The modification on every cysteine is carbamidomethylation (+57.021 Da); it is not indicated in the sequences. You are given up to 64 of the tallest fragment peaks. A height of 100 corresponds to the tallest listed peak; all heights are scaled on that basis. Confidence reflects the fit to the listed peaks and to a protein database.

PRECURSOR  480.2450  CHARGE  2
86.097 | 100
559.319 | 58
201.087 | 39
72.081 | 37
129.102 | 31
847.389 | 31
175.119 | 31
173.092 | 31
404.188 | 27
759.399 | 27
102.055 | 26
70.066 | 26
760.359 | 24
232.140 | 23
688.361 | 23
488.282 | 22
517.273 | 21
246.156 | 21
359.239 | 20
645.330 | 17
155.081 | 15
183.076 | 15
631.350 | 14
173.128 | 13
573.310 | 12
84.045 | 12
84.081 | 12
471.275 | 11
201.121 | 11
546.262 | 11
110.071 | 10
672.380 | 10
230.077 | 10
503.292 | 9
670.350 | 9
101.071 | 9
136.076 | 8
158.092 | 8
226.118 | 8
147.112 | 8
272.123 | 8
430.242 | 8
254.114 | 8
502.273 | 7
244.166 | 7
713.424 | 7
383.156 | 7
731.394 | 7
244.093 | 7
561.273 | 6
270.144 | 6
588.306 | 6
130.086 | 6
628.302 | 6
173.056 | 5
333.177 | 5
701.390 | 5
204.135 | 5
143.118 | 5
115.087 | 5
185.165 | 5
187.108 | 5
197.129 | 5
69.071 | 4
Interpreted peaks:
* 175.119 = y1
* 246.156 = y2
* 359.239 = y3
* 488.282 = y4
* 559.319 = y5
* 688.361 = y6
* 759.399 = y7
* 201.087 = b2
* 272.123 = b3
* 158.092 = y1-NH3
* 670.350 = y6-H2O
* 183.076 = b2-H2O
* 254.114 = b3-H2O
* 383.156 = b4-H2O
* 102.055 = a1
* 173.092 = a2
* 84.045 = immonium E-H2O
* 86.097 = immonium L/I
Peptide candidates: {"EAAEAELAR": 0.99}
PTMs: none
Chemical formula: C39H66N12O16
Precursor mass error: +3.6 ppm
Matched intensity: 47%
Backbone bonds with an ion: 7 of 8
Organism: Amycolatopsis mediterranei
Precursor neutral mass: 958.475 Da
Apparently also in the isolation window: ISDQIGDGR, 2+, precursor 480.74. Ions: y2 232.140, y4 404.188, y5 517.273, y6 645.330, y7 760.359, y8 847.389

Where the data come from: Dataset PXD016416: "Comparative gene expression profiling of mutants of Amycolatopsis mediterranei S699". Organism of origin: Amycolatopsis mediterranei S699. Sample details: material: cells. The proteins underwent trypsin digestion. Spectrometer: Q Exactive.